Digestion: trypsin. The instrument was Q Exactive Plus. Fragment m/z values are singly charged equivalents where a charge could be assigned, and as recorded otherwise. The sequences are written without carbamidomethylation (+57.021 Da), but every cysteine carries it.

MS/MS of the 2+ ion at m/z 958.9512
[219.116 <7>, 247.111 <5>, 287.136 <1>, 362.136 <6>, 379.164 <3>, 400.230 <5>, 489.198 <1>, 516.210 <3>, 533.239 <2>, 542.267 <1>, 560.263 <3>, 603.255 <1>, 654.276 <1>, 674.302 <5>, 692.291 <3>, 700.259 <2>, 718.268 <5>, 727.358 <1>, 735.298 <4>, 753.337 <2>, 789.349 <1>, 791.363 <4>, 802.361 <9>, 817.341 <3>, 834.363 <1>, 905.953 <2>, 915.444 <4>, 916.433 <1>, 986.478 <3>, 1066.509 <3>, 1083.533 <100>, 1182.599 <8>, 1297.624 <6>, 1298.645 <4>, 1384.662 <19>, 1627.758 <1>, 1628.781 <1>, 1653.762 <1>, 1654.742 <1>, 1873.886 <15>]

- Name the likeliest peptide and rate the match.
  M[+15.9949]VDK[+43.0058]SDVPALQNCPQR [highly likely, 90%]

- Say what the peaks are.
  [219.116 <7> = a2, 247.111 <5> = b2, 287.136 <1> = internal-DK[+43.0058], 362.136 <6> = b3, 379.164 <3> = unassigned, 400.230 <5> = y3, 489.198 <1> = unassigned, 516.210 <3> = b4-NH3, 533.239 <2> = b4, 542.267 <1> = y9²⁺, 560.263 <3> = y4, 603.255 <1> = unassigned, 654.276 <1> = unassigned, 674.302 <5> = y5, 692.291 <3> = unassigned, 700.259 <2> = unassigned, 718.268 <5> = b6-NH3, 727.358 <1> = unassigned, 735.298 <4> = b6, 753.337 <2> = unassigned, 789.349 <1> = unassigned, 791.363 <4> = unassigned, 802.361 <9> = y6, 817.341 <3> = b7-NH3, 834.363 <1> = b7, 905.953 <2> = unassigned, 915.444 <4> = y7, 916.433 <1> = unassigned, 986.478 <3> = y8, 1066.509 <3> = y9-NH3, 1083.533 <100> = y9, 1182.599 <8> = y10, 1297.624 <6> = y11, 1298.645 <4> = unassigned, 1384.662 <19> = y12, 1627.758 <1> = unassigned, 1628.781 <1> = unassigned, 1653.762 <1> = y14-NH3, 1654.742 <1> = unassigned, 1873.886 <15> = unassigned]